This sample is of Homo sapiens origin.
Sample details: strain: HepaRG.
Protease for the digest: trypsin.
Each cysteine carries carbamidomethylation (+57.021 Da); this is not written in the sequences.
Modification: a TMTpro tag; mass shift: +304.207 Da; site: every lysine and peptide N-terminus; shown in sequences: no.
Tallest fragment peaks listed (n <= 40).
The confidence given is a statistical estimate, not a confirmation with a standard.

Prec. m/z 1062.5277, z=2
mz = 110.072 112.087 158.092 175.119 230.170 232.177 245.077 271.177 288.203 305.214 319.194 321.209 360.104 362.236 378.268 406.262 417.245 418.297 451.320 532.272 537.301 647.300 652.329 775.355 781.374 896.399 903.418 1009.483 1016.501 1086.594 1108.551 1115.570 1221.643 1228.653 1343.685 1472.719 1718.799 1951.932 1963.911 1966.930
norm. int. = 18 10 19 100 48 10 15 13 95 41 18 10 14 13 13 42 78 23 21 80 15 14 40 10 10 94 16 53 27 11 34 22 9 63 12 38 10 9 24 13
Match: TMDEDIVIQQDDEIR, 99%
Molecular formula: C82[13C]7H147N21[15N]2O34S
Bonds covered: 14 of 14
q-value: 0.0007
Taxon: Homo sapiens
Observed mass: 2123.041 Da
Fragment matches:
y1 175.119
y2 288.203
y3 417.245
y4 532.272
y5 647.300
y6 775.355
y7 903.418
y8 1016.501
y9 1115.570
y10 1228.653
y11 1343.685
y12 1472.719
y14 1718.799
b1 406.262
b2 537.301
b3 652.329
b4 781.374
b5 896.399
b6 1009.483
b7 1108.551
b8 1221.643
y1-NH3 158.092
y2-NH3 271.177
a1 378.268
DE internal 245.077
DED internal 360.104
R-NH3 immonium 112.087
intact tag 305.214